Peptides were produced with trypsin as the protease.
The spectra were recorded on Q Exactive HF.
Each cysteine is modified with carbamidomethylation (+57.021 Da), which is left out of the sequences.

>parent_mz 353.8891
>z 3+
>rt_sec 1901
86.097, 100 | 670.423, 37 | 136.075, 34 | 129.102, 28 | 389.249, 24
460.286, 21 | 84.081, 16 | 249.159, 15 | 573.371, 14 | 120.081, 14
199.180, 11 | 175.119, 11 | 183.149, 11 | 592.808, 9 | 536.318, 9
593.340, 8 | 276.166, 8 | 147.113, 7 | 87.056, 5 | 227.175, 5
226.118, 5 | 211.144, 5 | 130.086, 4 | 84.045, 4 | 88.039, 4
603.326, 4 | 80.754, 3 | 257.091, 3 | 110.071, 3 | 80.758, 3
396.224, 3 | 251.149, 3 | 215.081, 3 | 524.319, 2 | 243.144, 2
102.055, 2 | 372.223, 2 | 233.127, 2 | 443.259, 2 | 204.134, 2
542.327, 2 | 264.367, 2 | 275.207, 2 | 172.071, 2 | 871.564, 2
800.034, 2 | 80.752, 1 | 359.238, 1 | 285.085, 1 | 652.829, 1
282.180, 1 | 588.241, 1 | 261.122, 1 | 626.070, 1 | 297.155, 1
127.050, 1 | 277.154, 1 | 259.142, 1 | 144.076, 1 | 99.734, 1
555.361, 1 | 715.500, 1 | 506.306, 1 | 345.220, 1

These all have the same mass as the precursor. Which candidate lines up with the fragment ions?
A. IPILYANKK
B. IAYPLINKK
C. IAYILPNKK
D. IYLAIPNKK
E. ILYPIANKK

E, which is ILYPIANKK. b and y ion matches: 5 for A, 3 for B, 3 for C, 5 for D and 7 for E.

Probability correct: 0.99
Explained peaks: 86.10 -> immonium L/I, 670.42 -> y6, 136.08 -> immonium Y, 129.10 -> y1-H2O, 389.25 -> y3, 460.29 -> y4, 84.08 -> immonium K-NH3, 249.16 -> int LY-CO, 573.37 -> y5, 199.18 -> a2, 183.15 -> int PI-CO, 147.11 -> y1, 87.06 -> immonium N, 227.18 -> b2, 211.14 -> int PI, 130.09 -> y1-NH3, 396.22 -> int PIAN, 524.32 -> int PIANK, 243.14 -> int NK, 372.22 -> b3-H2O, 233.13 -> int YP-CO, 443.26 -> y4-NH3, 275.21 -> y2, 282.18 -> int PIA, 261.12 -> int YP, 277.15 -> int LY